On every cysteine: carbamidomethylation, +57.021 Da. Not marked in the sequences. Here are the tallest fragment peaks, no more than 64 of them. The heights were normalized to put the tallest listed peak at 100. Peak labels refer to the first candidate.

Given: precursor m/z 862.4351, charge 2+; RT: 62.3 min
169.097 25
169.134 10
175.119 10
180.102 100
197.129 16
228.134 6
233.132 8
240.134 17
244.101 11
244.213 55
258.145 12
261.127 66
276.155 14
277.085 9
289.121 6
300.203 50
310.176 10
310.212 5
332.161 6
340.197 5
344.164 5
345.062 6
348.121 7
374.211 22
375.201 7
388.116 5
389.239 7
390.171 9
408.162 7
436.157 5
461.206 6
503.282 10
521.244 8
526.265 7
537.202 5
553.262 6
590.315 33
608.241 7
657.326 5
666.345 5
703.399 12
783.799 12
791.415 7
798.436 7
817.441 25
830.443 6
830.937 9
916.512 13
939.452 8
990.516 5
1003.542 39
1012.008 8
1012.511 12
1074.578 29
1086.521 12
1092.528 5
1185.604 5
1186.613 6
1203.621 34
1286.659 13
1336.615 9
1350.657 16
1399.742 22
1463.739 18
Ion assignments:
mz,ion
261.127,b2
1003.542,y9
1203.621,y11
590.315,y5
1074.578,y10
817.441,y7
374.211,b3
1399.742,y13-CH4SO
1463.739,y13
197.129,b2-CH4SO
1350.657,y12
276.155,y2
1286.659,y12-CH4SO
916.512,y8
258.145,y2-H2O
703.399,y6
503.282,y4
390.171,int(LM[Oxidation]E)
233.132,a2
521.244,b4
408.162,int(M[Oxidation]LM[Oxidation])
389.239,y3
348.121,int(M[Oxidation]EA)
461.206,int(LM[Oxidation]EA)
1186.613,y11-H2O isotope
657.326,b6-CH4SO
310.212,b3-CH4SO
537.202,int(M[Oxidation]LM[Oxidation]E)
1185.604,y11-H2O
ID: IM[Oxidation]LM[Oxidation]EASVNISNIEK
Match confidence: near certain, 99%
Source protein: Filopodin, putative (EHI_167130, C4LYB3); Observed mass: 1722.856 Da

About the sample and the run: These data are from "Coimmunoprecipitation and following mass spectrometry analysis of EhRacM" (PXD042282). The sample derives from Entamoeba histolytica HM-1:IMSS. The protease here was trypsin. What were the spectra measured on? Orbitrap Fusion Lumos.